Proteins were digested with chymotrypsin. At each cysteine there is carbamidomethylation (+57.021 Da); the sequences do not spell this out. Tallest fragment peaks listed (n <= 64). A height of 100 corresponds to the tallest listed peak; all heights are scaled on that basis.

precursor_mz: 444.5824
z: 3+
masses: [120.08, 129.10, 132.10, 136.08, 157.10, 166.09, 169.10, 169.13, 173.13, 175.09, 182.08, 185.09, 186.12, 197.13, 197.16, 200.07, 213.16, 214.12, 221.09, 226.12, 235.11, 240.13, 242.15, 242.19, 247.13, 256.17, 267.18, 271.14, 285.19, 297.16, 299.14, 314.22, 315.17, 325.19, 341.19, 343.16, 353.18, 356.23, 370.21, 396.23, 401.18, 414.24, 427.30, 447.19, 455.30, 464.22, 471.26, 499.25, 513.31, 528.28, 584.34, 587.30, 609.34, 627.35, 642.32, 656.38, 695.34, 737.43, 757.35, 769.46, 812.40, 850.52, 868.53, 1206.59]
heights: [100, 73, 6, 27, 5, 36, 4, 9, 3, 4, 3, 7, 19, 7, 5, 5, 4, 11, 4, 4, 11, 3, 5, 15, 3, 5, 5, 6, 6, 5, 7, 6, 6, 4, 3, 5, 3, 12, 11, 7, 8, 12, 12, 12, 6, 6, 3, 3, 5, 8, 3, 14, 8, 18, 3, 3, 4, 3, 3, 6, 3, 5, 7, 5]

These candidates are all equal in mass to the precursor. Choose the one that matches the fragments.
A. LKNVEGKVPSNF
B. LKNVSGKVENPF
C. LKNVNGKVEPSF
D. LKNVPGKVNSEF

It is A, LKNVEGKVPSNF.

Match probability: 0.98
Fragment annotation: y1 at 166.09, y4 at 464.22, b2 at 242.19, b3 at 356.23, b4 at 455.30, b5 at 584.34, b7 at 769.46, b8 at 868.53, y4-NH3 at 447.19, b8-H2O at 850.52, a4 at 427.30, internal-GKV at 285.19, internal-EGK-H2O at 297.16, internal-PSN at 299.14, internal-EGK at 315.17, internal-NVE at 343.16, internal-VEGK at 414.24, internal-KNVE at 471.26, Imm-F at 120.08